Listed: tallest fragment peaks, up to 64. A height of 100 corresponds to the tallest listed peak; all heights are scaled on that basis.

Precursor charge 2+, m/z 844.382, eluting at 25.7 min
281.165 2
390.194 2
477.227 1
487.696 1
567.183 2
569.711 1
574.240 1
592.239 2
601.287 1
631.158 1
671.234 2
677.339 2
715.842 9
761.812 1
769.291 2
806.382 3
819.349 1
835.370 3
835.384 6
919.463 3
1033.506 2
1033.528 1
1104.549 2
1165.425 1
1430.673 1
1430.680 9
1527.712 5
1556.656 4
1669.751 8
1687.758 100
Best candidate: C(cam)PPNDANIESLSGGEK (almost certain)
Theoretical neutral mass: 1686.7519 Da | Intensity explained: 22% | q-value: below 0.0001 | Source protein: Energy-dependent translational throttle protein EttA (ettA, A0A0H3CA59) | Position in protein: 151-166 | Species: Caulobacter vibrioides | Order not fixed by the main ion series: P3-D5, S10-L11, G13-K16
Peak identities: 390.194 = y4, 477.227 = y5, 567.183 = b5-NH3, 601.287 = y12-H2O^2, 677.339 = y7, 715.842 = y14^2, 769.291 = b7, 806.382 = y8, 835.370 = p-H2O^2, 919.463 = y9, 1033.506 = y10, 1104.549 = y11, 1430.673 = y14, 1527.712 = y15

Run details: The sample comes from Caulobacter vibrioides NA1000. Experimental condition: strain: NA1000; medium: PYE. The protease here was trypsin. Note that the instrument was timsTOF Pro.